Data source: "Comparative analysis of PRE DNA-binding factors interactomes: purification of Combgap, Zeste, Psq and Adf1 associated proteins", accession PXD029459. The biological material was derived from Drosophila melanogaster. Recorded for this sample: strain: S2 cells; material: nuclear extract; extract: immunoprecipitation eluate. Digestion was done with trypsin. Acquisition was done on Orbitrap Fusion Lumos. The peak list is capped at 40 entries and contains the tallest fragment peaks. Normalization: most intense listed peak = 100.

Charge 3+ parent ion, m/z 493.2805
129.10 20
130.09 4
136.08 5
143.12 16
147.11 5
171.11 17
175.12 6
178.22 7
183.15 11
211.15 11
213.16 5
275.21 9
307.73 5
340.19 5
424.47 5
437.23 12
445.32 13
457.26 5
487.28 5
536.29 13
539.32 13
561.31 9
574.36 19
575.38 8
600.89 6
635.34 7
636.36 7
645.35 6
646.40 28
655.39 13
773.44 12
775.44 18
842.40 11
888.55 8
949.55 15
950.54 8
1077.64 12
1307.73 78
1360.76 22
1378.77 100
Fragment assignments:
- 147.11: y1
- 275.21: y2
- 445.32: y4
- 574.36: y5
- 949.55: y8
- 1077.64: y9
- 539.32: y9^2
- 1307.73: y11
- 1378.77: y12
- 171.11: b2
- 129.10: y1-H2O
- 130.09: y1-NH3
- 1360.76: y12-H2O
- 143.12: a2
- 487.28: precursor-H2O^3
Rank 1: VATEKDFLEAVKK 99%
Elemental formula: C67H112N16O21; Share of listed intensity explained: 60%; Cleavages seen: 8 of 12; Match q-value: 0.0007; Order not shown by the fragments: T3-E4, D6-L8, A10-V11